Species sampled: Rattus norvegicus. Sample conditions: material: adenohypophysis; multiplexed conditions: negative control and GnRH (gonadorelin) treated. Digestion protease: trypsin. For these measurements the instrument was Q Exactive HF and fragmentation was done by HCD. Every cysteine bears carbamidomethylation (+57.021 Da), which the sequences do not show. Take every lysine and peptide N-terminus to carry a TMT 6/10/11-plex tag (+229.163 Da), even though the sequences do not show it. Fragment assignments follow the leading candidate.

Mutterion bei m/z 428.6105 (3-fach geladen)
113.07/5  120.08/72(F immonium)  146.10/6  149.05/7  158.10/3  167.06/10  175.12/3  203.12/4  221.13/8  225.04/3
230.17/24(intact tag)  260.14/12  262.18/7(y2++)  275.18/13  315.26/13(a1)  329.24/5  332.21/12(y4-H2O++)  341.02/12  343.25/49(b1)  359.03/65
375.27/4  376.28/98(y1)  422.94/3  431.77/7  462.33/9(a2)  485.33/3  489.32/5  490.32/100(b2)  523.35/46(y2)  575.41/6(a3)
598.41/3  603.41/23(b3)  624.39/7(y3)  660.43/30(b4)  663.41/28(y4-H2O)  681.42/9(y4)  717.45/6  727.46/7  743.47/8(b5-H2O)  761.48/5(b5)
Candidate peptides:
* IFIGTFK [high, 99%]
Mods: only the fixed ones; Chemical formula: C58[13C]8H104N10[15N]2O13; Precursor mass error: +3.3 ppm; Order taken from the database: none